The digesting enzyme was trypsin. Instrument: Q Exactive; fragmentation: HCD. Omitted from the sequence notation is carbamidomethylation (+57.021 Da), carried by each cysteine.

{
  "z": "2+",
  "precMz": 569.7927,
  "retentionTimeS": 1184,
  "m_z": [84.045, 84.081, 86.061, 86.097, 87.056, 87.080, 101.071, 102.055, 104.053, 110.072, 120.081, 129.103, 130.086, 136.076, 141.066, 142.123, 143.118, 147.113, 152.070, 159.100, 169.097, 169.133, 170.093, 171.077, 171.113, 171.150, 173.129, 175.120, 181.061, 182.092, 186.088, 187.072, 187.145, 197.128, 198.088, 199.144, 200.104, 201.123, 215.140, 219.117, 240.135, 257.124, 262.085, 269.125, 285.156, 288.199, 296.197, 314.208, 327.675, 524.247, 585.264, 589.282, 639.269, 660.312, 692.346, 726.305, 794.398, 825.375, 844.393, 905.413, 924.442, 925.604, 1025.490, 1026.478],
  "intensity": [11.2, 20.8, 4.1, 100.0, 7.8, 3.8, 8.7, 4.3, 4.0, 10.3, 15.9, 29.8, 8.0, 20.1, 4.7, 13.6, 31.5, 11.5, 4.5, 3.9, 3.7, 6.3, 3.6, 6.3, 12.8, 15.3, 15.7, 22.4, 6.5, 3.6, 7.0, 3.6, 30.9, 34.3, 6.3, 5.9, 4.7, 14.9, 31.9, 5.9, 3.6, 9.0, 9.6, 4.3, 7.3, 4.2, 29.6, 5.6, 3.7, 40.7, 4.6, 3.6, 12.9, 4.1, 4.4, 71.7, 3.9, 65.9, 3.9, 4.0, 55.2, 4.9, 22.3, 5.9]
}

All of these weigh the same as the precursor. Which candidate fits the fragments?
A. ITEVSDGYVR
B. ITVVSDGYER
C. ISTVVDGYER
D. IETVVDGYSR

Choice B, ITVVSDGYER.

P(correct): 99%
Peaks accounted for: y1 (175.120); y4 (524.247); y5 (639.269); y6 (726.305); y7 (825.375); y8 (924.442); y9 (1025.490); b2 (215.140); b3 (314.208); b2-18 (197.128); b3-18 (296.197); a2 (187.145); internal-VV-28 (171.150); internal-TV-28 (173.129); internal-VV (199.144); internal-TV (201.123); imm(E-18) (84.045); imm(L/I) (86.097); imm(E) (102.055); imm(Y) (136.076)